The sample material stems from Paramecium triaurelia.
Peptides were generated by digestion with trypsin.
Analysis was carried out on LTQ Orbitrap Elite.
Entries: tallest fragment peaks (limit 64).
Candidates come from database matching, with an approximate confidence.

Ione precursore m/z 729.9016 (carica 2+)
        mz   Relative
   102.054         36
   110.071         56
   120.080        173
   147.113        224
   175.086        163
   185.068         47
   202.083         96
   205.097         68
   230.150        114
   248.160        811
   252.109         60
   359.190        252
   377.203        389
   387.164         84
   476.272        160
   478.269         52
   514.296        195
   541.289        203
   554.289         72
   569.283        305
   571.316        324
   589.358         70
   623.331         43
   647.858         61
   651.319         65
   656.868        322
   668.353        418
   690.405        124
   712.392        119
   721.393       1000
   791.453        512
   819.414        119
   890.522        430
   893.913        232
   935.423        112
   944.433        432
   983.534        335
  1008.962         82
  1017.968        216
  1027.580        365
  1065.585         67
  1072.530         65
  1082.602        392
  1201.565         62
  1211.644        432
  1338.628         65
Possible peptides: {"FGLNHVTTLVETK": "99%"}
Chemical formula: C66H107N17O20 | Calculated monoisotopic mass: 1457.7878 Da | Bond coverage: 11 of 12 | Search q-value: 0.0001 | Observed mass: 1457.789 Da | Stretches of unproven order: F1-G2
Matched peaks:
| m/z | ion |
|---|---|
| 102.054 | imm E |
| 110.071 | imm H |
| 120.080 | imm F |
| 147.113 | y1 |
| 205.097 | b2 |
| 230.150 | y2-18 |
| 248.160 | y2 |
| 252.109 | int(NH) |
| 359.190 | y3-18 |
| 377.203 | y3 |
| 476.272 | y4 |
| 514.296 | y9^2 |
| 541.289 | a5 |
| 569.283 | b5 |
| 571.316 | y10^2 |
| 589.358 | y5 |
| 647.858 | y12-17^2 |
| 668.353 | b6 |
| 690.405 | y6 |
| 721.393 | precursor-17^2 |
| 791.453 | y7 |
| 890.522 | y8 |
| 983.534 | b9 |
| 1027.580 | y9 |
| 1082.602 | b10 |
| 1211.644 | b11 |